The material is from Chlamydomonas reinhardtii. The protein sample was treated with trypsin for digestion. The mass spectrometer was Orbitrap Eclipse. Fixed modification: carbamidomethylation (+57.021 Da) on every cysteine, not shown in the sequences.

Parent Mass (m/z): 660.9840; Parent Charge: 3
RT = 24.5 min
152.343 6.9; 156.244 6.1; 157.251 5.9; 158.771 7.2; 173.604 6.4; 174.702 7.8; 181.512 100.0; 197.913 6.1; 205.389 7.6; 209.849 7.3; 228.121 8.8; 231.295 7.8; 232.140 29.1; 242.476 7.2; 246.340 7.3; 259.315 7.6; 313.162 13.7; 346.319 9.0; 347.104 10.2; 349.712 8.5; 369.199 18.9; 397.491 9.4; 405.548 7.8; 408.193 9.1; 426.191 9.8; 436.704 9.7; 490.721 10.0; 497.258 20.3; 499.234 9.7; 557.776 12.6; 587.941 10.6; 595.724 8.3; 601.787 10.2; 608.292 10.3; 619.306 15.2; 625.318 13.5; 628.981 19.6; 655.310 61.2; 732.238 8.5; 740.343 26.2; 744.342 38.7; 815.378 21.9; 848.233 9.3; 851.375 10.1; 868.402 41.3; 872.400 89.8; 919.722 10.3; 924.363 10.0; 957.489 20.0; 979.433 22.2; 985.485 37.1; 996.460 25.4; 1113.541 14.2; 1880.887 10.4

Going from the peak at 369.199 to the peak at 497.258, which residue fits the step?
The distance between the peaks is 128.059, which fits the residue mass of glutamine (Q), 128.059.

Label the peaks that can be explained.
232.140,y2
313.162,y5++
369.199,y3
408.193,b8++
426.191,y7-NH3++
436.704,b9++
497.258,y4
608.292,y5-NH3
619.306,y11++
625.318,y5
655.310,p-NH3+++
740.343,y6
744.342,b7
815.378,b8
851.375,y7-NH3
868.402,y7
872.400,b9
957.489,a10
979.433,y8-NH3
985.485,b10
996.460,y8
1113.541,b11

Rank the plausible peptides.
1. RAGWASDAGLQQDQQHGR [very high]

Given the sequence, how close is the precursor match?
The calculated m/z equals 660.9843; accordingly, the error equals -0.4 ppm.

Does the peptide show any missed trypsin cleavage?
Number missed: 1, directly after R1.

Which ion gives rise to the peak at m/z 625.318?
m/z 625.318 = y5; the last 5 residues (QQHGR), charge 1+.